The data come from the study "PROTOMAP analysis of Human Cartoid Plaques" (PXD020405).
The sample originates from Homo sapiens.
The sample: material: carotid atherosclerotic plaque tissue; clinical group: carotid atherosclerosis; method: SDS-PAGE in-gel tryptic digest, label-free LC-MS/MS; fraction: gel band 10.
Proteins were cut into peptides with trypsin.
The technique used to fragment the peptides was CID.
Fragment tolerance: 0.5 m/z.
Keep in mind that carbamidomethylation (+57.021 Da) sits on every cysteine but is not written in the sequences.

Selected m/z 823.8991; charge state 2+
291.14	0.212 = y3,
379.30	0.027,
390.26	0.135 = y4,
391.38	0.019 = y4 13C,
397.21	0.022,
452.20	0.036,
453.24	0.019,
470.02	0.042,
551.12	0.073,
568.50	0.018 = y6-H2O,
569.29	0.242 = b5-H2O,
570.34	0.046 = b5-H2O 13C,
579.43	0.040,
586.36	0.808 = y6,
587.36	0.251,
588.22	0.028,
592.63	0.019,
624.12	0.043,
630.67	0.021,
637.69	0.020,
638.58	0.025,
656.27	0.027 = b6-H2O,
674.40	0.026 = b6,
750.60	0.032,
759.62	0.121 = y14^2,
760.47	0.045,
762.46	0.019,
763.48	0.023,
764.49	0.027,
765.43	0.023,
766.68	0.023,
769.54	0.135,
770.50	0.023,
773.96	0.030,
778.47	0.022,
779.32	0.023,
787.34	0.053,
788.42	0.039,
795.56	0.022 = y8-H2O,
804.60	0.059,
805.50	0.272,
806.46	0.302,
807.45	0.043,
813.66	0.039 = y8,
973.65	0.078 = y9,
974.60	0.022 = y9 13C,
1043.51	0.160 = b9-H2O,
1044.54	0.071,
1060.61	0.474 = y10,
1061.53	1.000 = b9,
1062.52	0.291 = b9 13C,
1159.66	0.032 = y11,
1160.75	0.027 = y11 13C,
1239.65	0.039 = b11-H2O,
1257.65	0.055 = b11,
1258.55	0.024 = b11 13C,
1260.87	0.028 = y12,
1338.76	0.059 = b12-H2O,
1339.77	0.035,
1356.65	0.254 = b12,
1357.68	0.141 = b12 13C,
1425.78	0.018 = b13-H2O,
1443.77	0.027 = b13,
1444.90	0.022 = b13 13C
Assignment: [+27.9949]-TPCTVSCNIPVVSGK - good
Mods: formylation on the N-terminus
Chemical formula: C68H115N19O24S2
Mass error: +2.0 ppm
Explained intensity: 69%
Bonds covered: 10 of 14
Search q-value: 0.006
Protein: Fibrinogen beta chain (FGB, P02675)
Observed mass: 1645.784 Da